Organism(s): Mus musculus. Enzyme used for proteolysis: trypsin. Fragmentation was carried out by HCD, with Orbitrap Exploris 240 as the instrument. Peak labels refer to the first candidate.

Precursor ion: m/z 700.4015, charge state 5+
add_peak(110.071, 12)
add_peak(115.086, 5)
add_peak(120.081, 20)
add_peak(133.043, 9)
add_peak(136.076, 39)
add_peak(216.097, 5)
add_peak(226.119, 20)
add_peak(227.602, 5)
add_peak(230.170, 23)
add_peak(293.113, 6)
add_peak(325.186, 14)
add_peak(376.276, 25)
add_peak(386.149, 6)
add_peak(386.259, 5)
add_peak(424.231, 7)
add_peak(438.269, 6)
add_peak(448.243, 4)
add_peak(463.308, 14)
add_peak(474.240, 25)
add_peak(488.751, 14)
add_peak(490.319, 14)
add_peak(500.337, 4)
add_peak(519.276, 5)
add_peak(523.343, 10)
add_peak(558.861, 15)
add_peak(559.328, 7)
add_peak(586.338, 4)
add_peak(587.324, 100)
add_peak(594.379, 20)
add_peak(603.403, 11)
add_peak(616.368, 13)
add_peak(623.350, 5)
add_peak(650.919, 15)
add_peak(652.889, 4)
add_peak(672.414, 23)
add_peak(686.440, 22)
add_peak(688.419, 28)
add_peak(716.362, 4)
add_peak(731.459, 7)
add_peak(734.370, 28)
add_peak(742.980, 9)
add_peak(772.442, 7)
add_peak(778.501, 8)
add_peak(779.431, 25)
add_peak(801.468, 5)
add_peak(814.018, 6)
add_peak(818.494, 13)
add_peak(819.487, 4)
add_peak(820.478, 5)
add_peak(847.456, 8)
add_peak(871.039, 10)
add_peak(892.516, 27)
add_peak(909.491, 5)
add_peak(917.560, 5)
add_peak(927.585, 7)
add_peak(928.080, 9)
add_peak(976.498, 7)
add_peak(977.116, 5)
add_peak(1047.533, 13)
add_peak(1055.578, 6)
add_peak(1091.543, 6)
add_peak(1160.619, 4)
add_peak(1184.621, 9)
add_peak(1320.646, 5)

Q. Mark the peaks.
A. 376.276 y1, 463.308 y2, 688.419 y4, 523.343 y5++, 558.861 y6++, 594.379 y7++, 650.919 y8++, 686.440 y9++, 742.980 y10++, 778.501 y11++, 814.018 y12++, 871.039 y13++, 927.585 y14++, 977.116 y15++, 448.243 b2, 519.276 b3, 734.370 b5, 847.456 b6, 976.498 b7, 1047.533 b8, 1160.619 b9, 1320.646 b10, 716.362 b5-H2O, 325.186 int(PQV), 386.149 int(C(+57.02)PQ), 438.269 int(PQVI), 500.337 int(AAK(+229.16)), 623.350 int(PQVINA), 133.043 imm. C(cam), 230.170 cleaved tag, 928.080 y14++ isotope

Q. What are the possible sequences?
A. (+229.16)-MSASQLEALC(+57.02)PQVINAALALAAK(+229.16)PQSK(+229.16) 0.99
Likely also present: (+229.16)-MLAAYLYEVSQLK(+229.16)N/3 at m/z 701.06, with 490.319 y2, 603.403 y3, 616.368 b4, 731.459 y4, 779.431 b5, 818.494 y5, 892.516 b6, 917.560 y6, 1055.578 b7, 1184.621 b8